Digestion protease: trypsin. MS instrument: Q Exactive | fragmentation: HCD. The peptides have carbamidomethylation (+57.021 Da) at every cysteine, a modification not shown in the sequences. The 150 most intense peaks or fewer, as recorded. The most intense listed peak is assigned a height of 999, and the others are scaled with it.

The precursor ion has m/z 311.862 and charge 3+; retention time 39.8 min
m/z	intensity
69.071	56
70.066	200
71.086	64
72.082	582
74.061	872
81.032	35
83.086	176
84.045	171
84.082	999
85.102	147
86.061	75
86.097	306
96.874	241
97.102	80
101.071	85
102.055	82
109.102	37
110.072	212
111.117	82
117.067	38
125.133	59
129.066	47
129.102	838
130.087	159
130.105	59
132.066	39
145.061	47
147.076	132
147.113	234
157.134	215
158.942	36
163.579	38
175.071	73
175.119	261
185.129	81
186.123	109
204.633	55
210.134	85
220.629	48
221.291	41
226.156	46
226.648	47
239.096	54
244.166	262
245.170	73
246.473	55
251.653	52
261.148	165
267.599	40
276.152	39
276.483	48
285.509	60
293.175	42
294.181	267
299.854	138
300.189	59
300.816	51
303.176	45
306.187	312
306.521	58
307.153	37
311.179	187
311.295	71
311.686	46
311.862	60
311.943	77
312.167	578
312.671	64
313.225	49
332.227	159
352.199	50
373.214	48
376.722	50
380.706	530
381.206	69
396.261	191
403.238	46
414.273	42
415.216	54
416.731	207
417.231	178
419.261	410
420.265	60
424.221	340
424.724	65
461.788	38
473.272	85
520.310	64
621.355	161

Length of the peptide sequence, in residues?
Length: 9 residues.

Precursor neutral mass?
Take the m/z, subtract 1.00728, multiply what remains by 3, and you get 932.564 Da.

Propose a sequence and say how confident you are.
KALTTSGKK - high, 99%

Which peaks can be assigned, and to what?
84.082 [immonium K-NH3], 74.061 [y1++], 129.102 [y1-H2O], 419.261 [y4], 306.187 [parent-NH3+++], 86.097 [immonium L/I], 147.113 [y1], 396.261 [b4-H2O], 621.355 [y6], 332.227 [y3], 130.087 [y1-NH3], 210.134 [y4++], 520.310 [y5], 311.862 [parent+++], 420.265 [y4 13C], 130.105 [y1-H2O 13C], 306.521 [parent-NH3+++ 13C], 251.653 [y5-H2O++], 403.238 [y8++], 414.273 [b4]

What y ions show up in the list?
y1, y3, y4, y5, y6 and y8.

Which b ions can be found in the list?
b4.

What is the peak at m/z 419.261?
Ion: y4. m/z: 419.261. Corresponds to the last 4 residues (SGKK), charge 1+.

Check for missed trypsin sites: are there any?
2, C-terminal to K1 and K8.